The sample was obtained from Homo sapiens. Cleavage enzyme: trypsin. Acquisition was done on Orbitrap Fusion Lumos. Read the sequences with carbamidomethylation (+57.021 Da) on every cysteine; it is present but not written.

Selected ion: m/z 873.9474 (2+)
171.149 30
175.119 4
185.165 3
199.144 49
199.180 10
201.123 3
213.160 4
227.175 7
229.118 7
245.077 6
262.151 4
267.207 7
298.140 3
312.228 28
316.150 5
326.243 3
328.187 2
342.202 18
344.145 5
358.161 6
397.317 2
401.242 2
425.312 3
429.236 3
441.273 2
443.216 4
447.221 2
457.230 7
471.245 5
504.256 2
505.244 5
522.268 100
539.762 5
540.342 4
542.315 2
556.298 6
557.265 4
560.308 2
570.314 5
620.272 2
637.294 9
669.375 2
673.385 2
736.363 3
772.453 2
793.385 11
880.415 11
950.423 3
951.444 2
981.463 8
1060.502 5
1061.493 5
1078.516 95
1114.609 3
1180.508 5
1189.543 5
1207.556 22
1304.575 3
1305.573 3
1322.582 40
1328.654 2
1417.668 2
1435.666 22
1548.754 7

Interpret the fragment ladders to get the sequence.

Charge 2+ and m/z 873.9474 put the neutral mass of the precursor at 1745.880 Da.

With water plus a proton (19.018) as the starting point, the y ladder from the C-terminus reads:
y1 175.119: +156.101 = R
y2 262.151: +87.032 = S
y4 522.268: +260.117 = a mass that would fit L/I + M(+15.99), or P + Y
y5 637.294: +115.026 = D
y6 736.363: +99.069 = V
y7 793.385: +57.022 = G
y8 880.415: +87.030 = S
y9 981.463: +101.048 = T
y10 1078.516: +97.053 = P
y11 1207.556: +129.040 = E
y12 1322.582: +115.026 = D
y13 1435.666: +113.084 = L/I
y14 1548.754: +113.088 = L/I
MH+ exceeds the last y ion by 198.13, corresponding to a mass that would fit V + V

From a start of one proton (1.007), the b ions read from the N-terminal end:
b2 199.144: +198.137 = a mass that would fit V + V
b3 312.228: +113.084 = L/I
b4 425.312: +113.084 = L/I
b5 540.342: +115.030 = D

From these steps alone: [gap 198.137]LLDEPTSGVD[gap 260.117]SR. L is written for L/I.

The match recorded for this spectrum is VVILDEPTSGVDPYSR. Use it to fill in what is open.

198.137: VV, 198.137 by calculation
260.117: PY, 260.116 by calculation
Calculated mass 1745.884 Da; observed 1745.880 Da.

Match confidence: near certain, 99%
Ions assigned:
mz,ion
171.149,a2
175.119,y1
185.165,int VI-28
199.144,b2
199.180,int IL-28
213.160,int VI
227.175,int IL
229.118,int LD
245.077,int DE
262.151,y2
312.228,b3
326.243,int VIL
342.202,int ILD
358.161,int LDE
397.317,a4
425.312,b4
441.273,int VILD
471.245,int ILDE
504.256,y4-18
505.244,y4-17
522.268,y4
539.762,y10^2
540.342,b5
620.272,y5-17
637.294,y5
736.363,y6
793.385,y7
880.415,y8
981.463,y9
1060.502,y10-18
1061.493,y10-17
1078.516,y10
1189.543,y11-18
1207.556,y11
1304.575,y12-18
1305.573,y12-18+i
1322.582,y12
1417.668,y13-18
1435.666,y13
1548.754,y14
Looks chimeric with: LSDLLEVDKDEALTESDEHFSTK/3 at m/z 874.42, with b2 201.123, b3 316.150, b4 429.236, b5 542.315, y8 950.423, y10 1180.508, b12 1328.654